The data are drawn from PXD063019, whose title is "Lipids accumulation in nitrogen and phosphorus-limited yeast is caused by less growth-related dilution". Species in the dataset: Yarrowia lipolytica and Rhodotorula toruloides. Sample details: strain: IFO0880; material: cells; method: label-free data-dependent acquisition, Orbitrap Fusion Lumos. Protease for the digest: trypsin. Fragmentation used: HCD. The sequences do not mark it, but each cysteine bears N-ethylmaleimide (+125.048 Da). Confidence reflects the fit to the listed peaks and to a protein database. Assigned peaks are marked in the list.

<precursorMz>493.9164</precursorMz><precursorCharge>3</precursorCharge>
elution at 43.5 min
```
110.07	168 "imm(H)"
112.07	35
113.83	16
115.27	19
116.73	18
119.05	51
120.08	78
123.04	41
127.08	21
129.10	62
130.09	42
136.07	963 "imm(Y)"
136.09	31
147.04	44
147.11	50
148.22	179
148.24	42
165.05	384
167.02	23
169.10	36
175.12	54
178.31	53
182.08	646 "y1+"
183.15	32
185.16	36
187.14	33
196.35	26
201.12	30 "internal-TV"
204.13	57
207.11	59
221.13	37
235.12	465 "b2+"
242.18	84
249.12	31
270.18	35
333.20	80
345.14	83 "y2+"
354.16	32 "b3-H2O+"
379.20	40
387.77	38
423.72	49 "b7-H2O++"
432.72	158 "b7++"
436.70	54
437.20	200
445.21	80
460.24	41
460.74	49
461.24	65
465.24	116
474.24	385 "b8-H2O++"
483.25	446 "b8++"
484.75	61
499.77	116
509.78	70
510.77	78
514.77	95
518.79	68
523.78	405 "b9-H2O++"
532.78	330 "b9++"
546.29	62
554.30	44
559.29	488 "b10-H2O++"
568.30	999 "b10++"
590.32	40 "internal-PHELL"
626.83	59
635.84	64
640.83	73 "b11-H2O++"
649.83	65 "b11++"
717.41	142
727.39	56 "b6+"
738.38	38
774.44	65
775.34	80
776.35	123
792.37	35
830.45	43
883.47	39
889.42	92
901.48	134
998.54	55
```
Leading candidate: HPHELLHTVAYY [99%]
Chemical formula: C70H98N18O18
Calculated monoisotopic mass: 1478.7306 Da
Mass error: -2.2 ppm
Residues the ladder does not order: H1-P2, H3-L6